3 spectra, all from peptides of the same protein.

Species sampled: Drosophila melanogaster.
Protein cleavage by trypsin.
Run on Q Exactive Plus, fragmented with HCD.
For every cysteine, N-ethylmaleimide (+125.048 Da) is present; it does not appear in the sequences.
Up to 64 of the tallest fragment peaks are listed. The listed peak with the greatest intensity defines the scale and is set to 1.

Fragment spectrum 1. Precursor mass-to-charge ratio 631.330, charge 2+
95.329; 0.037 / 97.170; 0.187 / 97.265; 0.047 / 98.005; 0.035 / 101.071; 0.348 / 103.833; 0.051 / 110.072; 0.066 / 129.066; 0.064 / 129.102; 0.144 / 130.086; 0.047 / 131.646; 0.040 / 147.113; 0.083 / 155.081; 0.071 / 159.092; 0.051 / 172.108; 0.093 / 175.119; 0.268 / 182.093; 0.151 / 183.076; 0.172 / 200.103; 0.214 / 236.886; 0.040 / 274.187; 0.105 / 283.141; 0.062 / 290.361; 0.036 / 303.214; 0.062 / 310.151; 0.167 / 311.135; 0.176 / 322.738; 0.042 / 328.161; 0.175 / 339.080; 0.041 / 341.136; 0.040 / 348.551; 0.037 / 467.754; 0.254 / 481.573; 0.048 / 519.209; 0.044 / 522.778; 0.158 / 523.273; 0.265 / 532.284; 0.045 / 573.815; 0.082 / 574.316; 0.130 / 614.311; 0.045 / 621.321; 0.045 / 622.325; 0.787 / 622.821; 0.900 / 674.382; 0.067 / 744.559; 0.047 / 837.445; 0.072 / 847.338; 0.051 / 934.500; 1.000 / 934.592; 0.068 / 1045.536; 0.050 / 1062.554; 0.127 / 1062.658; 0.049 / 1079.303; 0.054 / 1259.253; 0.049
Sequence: QAQPYEEIKR
Chance of being right: 99%
Lower-ranked matches: none close
Identified fragments:
  175.119 y1+
  303.214 y2+
  674.382 y5+
  837.445 y6+
  934.500 y7+
  467.754 y7++
  1062.554 y8+
  200.103 b2+
  328.161 b3+
  1045.536 y8-NH3+
  522.778 y8-H2O++
  523.273 y8-NH3++
  182.093 b2-H2O+
  183.076 b2-NH3+
  310.151 b3-H2O+
  311.135 b3-NH3+
  101.071 a1+
  172.108 a2+
  622.325 precursor-H2O++
  622.821 precursor-NH3++
  519.209 int(PYEE)

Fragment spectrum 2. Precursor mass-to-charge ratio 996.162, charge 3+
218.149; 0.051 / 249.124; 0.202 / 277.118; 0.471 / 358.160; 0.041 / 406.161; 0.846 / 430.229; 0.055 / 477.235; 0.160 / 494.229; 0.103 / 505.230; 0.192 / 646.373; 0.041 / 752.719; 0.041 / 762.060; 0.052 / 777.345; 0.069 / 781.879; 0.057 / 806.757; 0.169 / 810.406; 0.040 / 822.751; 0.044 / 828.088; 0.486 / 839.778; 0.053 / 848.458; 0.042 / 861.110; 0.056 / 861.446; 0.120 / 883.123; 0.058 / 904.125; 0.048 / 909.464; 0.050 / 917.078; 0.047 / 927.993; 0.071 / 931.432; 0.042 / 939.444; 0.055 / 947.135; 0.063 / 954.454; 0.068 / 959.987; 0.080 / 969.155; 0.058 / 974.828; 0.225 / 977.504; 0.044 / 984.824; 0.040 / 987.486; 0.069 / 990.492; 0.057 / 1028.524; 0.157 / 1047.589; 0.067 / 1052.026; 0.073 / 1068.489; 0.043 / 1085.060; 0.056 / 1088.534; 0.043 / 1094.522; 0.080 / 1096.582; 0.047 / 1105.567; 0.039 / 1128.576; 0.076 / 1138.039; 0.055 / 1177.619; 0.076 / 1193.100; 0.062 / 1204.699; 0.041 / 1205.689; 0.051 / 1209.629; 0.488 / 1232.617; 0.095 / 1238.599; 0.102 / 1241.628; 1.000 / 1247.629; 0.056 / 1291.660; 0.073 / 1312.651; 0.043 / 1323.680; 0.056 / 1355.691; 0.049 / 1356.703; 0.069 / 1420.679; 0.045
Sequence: FEEVPESLHTIIRPGM(+15.99)FPLPADEM(+15.99)AK
Chance of being right: 98%
Lower-ranked matches: none close
Identified fragments:
  218.149 y2+
  494.229 y4+
  777.345 y7+
  987.486 y9+
  909.464 y16++
  959.987 y17++
  1028.524 y18++
  1085.060 y19++
  1128.576 y20++
  1193.100 y21++
  1241.628 y22++
  861.110 y23+++
  1355.691 y24++
  904.125 y24+++
  947.135 y25+++
  277.118 b2+
  406.161 b3+
  505.230 b4+
  931.432 b8+
  1068.489 b9+
  1105.567 b19++
  1420.679 b25++
  430.229 y4-CH4SO+
  927.993 y17-CH4SO++
  1096.582 y20-CH4SO++
  1209.629 y22-CH4SO++
  1232.617 y22-H2O++
  1323.680 y24-CH4SO++
  1238.599 b22-NH3++
  249.124 a2+
  477.235 a4+
  974.828 precursor-CH4SO+++
  990.492 precursor-NH3+++
  358.160 int(EEV)
  861.446 y23+++ M+1

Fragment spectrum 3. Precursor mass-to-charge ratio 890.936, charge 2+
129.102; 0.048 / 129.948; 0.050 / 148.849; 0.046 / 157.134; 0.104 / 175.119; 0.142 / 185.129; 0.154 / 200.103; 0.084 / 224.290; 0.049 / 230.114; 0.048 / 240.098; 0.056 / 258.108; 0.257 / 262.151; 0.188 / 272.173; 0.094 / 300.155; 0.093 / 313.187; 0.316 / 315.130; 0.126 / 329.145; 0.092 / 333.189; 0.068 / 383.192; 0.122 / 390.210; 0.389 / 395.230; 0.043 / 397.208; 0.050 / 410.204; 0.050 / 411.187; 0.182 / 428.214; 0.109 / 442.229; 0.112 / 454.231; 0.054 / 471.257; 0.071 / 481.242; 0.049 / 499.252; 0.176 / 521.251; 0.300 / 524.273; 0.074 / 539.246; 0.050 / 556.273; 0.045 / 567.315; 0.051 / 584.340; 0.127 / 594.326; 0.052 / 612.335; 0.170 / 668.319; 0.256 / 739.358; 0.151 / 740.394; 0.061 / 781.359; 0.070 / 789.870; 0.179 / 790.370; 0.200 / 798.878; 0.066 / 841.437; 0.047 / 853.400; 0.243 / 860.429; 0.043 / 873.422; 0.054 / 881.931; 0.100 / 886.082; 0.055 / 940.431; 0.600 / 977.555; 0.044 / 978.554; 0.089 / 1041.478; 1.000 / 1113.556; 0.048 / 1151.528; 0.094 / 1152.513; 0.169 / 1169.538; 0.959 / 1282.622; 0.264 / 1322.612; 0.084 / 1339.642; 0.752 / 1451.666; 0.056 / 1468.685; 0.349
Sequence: LAQEGLQTSNAFMGASR
Chance of being right: 99%
Lower-ranked matches: none close
Identified fragments:
  175.119 y1+
  262.151 y2+
  333.189 y3+
  390.210 y4+
  521.251 y5+
  668.319 y6+
  739.358 y7+
  853.400 y8+
  940.431 y9+
  1041.478 y10+
  1169.538 y11+
  1282.622 y12+
  1339.642 y13+
  1468.685 y14+
  798.878 y15++
  185.129 b2+
  313.187 b3+
  442.229 b4+
  499.252 b5+
  612.335 b6+
  740.394 b7+
  841.437 b8+
  1113.556 b11+
  1151.528 y11-H2O+
  1152.513 y11-NH3+
  1322.612 y13-NH3+
  1451.666 y14-NH3+
  789.870 y15-H2O++
  790.370 y15-NH3++
  481.242 b5-H2O+
  594.326 b6-H2O+
  157.134 a2+
  471.257 a5+
  584.340 a6+
  881.931 precursor-H2O++
  200.103 int(AQ)
  230.114 int(QT)
  240.098 int(QE-H2O)
  258.108 int(QE)
  300.155 int(EGL)
  315.130 int(QEG)
  329.145 int(AQE)
  428.214 int(QEGL)

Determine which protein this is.
tRNA (cytosine(34)-C(5))-methyltransferase (Nsun2, Q9W4M9).

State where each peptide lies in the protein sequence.
QAQPYEEIKR (28-37), FEEVPESLHTIIRPGMFPLPADEMAK (380-405), LAQEGLQTSNAFMGASR (574-590).

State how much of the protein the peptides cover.
Of 746 residues, they cover 53 (7%).